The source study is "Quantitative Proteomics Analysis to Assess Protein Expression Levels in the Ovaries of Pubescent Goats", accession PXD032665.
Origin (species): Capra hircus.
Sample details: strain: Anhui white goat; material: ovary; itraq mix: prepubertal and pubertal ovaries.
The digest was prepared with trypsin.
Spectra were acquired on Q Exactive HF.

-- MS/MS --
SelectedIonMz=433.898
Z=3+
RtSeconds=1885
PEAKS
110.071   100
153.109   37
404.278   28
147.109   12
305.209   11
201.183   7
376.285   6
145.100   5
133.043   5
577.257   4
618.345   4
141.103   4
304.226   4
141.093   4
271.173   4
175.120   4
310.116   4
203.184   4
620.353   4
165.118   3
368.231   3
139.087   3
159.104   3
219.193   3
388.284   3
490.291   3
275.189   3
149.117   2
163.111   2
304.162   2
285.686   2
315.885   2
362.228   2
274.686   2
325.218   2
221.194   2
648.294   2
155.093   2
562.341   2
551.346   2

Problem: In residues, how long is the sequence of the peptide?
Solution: Residues: 9.

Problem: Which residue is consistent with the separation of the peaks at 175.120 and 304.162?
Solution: Spacing 129.042 -> glutamate (E), residue mass 129.043.

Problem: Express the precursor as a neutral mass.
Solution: In daltons, 1298.672, from (m/z − 1.00728) × 3.

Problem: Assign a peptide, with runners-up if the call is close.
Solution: [iTRAQ8plex]-VFTAGSEER
Match probability: 99%

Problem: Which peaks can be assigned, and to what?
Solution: 175.12 is y1+ +R, 304.16 is y2+ +E, 577.26 is y5+ +GSE, 648.29 is y6+ +A, 404.28 is b1+ +[iTRAQ8plex]-V, 551.35 is b2+ +F, 376.29 is a1+